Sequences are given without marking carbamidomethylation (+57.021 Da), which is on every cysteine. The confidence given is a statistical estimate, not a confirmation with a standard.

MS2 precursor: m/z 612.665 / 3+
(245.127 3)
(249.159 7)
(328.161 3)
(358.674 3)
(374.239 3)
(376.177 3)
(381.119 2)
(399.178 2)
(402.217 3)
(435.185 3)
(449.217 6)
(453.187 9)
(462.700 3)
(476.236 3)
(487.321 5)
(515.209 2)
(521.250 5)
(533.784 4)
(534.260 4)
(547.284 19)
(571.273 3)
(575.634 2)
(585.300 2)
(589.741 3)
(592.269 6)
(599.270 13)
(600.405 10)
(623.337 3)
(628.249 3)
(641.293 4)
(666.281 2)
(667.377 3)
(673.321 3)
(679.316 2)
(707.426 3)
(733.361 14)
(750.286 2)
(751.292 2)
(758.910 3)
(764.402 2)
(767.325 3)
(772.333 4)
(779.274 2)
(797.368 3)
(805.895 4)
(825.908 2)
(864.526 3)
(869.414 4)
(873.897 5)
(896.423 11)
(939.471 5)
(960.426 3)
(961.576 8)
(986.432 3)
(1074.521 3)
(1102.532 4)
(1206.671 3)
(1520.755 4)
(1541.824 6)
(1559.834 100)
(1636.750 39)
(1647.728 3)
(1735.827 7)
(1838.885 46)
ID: LYPEKDEPTYILNIK
How sure: firm, 99%
Calculated mass: 1834.9717 Da | Explained intensity: 35% | Bonds covered: 7 of 14 | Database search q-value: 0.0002 | Organism: Homo sapiens | Neutral mass: 1834.973 Da | Stretches of unproven order: L1-Y2, P3-E4, K5-E7, T9-Y10, N13-K15
Interpreted peaks:
* 374.239 = y3
* 487.321 = y4
* 600.405 = y5
* 864.526 = y7
* 961.576 = y8
* 667.377 = y11^2+
* 1559.834 = y13
* 1541.824 = y13-18
* 249.159 = a2
* 599.270 = internal PEKDE

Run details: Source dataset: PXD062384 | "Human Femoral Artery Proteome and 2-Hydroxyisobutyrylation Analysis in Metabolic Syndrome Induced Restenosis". Sample: Homo sapiens. Protease used: trypsin. MS/MS acquired on timsTOF Pro. The software merged each recognised isotope cluster into one peak at charge 1.